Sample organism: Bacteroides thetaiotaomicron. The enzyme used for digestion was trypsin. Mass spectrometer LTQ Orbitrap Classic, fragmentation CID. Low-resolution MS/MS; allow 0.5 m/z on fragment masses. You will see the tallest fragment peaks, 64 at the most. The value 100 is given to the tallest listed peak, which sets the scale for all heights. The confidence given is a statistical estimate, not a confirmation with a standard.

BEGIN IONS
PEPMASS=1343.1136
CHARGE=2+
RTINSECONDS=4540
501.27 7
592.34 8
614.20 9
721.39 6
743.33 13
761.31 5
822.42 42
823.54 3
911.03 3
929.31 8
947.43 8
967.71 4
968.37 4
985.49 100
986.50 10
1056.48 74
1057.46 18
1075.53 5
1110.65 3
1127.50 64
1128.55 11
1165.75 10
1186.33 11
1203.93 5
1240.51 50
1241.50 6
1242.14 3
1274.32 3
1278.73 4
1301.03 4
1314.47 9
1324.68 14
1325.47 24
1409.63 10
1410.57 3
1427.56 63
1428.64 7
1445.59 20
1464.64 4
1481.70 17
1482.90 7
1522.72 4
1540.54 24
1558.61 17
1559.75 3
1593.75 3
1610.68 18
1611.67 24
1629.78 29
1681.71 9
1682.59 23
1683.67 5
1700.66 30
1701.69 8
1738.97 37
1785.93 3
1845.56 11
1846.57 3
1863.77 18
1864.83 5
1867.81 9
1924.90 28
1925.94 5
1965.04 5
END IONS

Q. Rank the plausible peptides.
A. EPEYLEGEGAEQILAAYTENMEAK
Confidence: 0.99
Other possibilities: none

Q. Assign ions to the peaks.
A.
- 592.34: y5
- 721.39: y6 +E
- 822.42: y7 +T
- 985.49: y8 +Y
- 1056.48: y9 +A
- 1127.50: y10 +A
- 1240.51: y11 +L
- 1481.70: y13 +QI
- 1610.68: y14 +E
- 1681.71: y15 +A
- 1738.97: y16 +G
- 1867.81: y17 +E
- 1924.90: y18 +G
- 1165.75: y21^2 +YLE
- 1278.73: y23^2 +PE
- 761.31: b6
- 947.43: b8 +GE
- 1075.53: b10 +GA
- 1445.59: b13 +EQI
- 1558.61: b14 +L
- 1629.78: b15 +A
- 1700.66: b16 +A
- 1863.77: b17 +Y
- 1965.04: b18 +T
- 968.37: y8-NH3
- 1110.65: y10-NH3
- 1464.64: y13-NH3
- 1593.75: y14-NH3
- 501.27: b4-H2O
- 614.20: b5-H2O
- 743.33: b6-H2O
- 929.31: b8-H2O
- 1186.33: b11-H2O
- 1314.47: b12-H2O
- 1427.56: b13-H2O
- 1540.54: b14-H2O
- 1611.67: b15-H2O
- 1682.59: b16-H2O
- 823.54: y7+i
- 1128.55: y10+i
- 1241.50: y11+i
- 1559.75: b14+i
- 1701.69: b16+i
- 1864.83: b17+i
- 1925.94: y18+i

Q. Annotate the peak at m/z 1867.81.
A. The ion y17 gives the peak at m/z 1867.81; it corresponds to the last 17 residues (EGAEQILAAYTENMEAK), charge 1+.

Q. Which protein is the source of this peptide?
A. DUF4136 domain-containing protein (KHY35_10615, A0A943HPG8), residues 62 to 85 (not unique: other genes encoding it, 3).

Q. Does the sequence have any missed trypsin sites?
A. None.